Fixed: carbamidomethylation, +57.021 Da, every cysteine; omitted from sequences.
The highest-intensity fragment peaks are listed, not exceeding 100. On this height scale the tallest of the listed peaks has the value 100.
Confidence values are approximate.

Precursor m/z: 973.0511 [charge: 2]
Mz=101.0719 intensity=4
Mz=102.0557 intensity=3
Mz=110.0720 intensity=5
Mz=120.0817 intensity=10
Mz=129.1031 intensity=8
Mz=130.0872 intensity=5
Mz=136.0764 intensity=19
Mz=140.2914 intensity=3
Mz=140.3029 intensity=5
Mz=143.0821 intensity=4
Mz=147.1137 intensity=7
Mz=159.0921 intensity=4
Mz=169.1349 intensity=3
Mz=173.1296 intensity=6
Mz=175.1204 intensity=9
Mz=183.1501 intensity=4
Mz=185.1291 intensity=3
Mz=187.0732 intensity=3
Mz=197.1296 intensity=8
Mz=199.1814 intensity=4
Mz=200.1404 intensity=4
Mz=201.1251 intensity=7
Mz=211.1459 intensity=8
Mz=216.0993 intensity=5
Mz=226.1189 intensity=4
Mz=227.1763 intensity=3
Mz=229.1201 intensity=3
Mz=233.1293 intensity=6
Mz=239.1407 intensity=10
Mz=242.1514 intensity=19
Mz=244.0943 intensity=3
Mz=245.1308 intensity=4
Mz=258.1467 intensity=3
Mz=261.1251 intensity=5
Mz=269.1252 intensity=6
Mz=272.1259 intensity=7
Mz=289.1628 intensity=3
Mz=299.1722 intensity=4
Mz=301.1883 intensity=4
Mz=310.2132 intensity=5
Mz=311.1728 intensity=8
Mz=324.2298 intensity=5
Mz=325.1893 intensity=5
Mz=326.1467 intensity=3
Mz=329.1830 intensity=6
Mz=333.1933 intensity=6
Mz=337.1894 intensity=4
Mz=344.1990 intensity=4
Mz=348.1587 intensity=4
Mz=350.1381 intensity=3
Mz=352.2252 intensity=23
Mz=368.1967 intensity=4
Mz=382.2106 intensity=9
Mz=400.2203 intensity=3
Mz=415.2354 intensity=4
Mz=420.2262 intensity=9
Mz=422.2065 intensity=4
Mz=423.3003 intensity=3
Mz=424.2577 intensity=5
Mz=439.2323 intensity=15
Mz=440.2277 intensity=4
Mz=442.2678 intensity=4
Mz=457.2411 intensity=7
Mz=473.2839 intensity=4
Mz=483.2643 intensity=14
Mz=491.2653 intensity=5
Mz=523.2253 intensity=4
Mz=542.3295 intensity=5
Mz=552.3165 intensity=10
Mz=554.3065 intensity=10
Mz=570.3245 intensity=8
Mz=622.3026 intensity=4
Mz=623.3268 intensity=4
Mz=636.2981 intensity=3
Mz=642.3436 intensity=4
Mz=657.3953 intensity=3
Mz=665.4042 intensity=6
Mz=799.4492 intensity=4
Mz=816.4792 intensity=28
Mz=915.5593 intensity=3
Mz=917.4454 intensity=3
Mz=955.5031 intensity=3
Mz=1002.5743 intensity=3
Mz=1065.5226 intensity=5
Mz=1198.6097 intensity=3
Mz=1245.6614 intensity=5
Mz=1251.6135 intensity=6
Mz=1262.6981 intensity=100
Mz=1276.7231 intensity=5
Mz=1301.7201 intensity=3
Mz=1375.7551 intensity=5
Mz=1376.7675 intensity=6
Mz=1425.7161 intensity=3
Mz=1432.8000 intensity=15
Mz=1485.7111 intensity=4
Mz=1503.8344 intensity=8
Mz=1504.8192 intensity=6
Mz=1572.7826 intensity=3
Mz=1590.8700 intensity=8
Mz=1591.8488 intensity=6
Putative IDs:
1. GALLSAGLPYSVPFVALNR - 99%
Precursor error: +2.2 ppm
Backbone bonds with an ion: 11 of 18
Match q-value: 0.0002
Protein: acetyl-CoA C-acyltransferase (FOX3, Q5AJ90)
Position in protein: 80-98
Species: Candida albicans
Order not shown by the fragments: G1-L3, P9-Y10, S11-V12, P13-V15, A16-L17
Ions assigned:
1262.6981 y11
816.4792 y7
242.1514 b3
136.0764 Imm-Y
1432.8000 y13
552.3165 b7-H2O
120.0817 Imm-F
175.1204 y1
570.3245 b7
197.1296 VP internal
211.1459 LP internal
1590.8700 y15
1503.8344 y14
201.1251 LS internal
233.1293 PY-CO internal
173.1296 LS-CO internal
665.4042 b8-H2O
329.1830 LSAG internal
261.1251 PY internal
424.2577 b5-H2O
216.0993 SAG internal
1245.6614 y11-NH3
542.3295 a7
344.1990 VPF internal
473.2839 y4
183.1501 LP-CO internal
199.1814 LL-CO internal
101.0719 a2
415.2354 PFVA internal
799.4492 y7-NH3
442.2678 b5
299.1722 ALN internal
348.1587 PYS internal
245.1308 PF internal
227.1763 LL internal
169.1349 VP-CO internal
289.1628 y2
185.1291 AL internal
1002.5743 y9

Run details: Organism(s): Candida albicans. Experimental condition: material: isolated mitochondria; extract: FASP trypsin digest. Protein digestion was performed with trypsin. Instrument used: LTQ Orbitrap Elite. Fragmentation used: HCD.